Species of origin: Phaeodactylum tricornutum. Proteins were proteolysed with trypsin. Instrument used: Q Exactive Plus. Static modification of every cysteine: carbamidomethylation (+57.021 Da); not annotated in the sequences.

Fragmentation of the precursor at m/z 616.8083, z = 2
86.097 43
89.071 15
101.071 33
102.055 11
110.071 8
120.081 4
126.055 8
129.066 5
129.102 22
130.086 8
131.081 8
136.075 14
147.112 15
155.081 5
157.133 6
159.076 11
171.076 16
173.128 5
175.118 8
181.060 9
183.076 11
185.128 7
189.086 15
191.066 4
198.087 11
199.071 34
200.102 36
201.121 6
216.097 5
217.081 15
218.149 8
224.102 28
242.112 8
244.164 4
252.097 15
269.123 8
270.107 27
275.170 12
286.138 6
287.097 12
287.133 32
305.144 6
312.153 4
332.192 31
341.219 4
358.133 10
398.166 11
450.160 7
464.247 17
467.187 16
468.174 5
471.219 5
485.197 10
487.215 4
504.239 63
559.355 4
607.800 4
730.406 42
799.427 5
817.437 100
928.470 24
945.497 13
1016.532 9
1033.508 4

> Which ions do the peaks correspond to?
[(86.097, "immonium L/I"), (101.071, "a1"), (102.055, "immonium E"), (131.081, "int AS-CO"), (157.133, "int IA-CO"), (159.076, "int AS"), (175.118, "y1"), (183.076, "b2-NH3"), (185.128, "int IA"), (189.086, "int SE-CO"), (199.071, "int SE-H2O"), (200.102, "b2"), (217.081, "int SE"), (269.123, "b3-H2O"), (270.107, "b3-NH3"), (287.133, "b3"), (398.166, "b4-H2O"), (485.197, "b5-H2O"), (607.800, "precursor-H2O++"), (730.406, "y6"), (799.427, "y7-H2O"), (817.437, "y7"), (928.470, "y8-H2O"), (1033.508, "y9")]

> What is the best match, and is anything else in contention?
QASESGWIAQR
P(correct): 0.90

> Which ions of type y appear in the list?
y1, y6, y7 and y9.

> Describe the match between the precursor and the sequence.
A theoretical m/z of 616.8046 puts the error at +6.1 ppm.

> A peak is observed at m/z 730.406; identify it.
The peak at m/z 730.406 is y6: the last 6 residues (GWIAQR), charge 1+.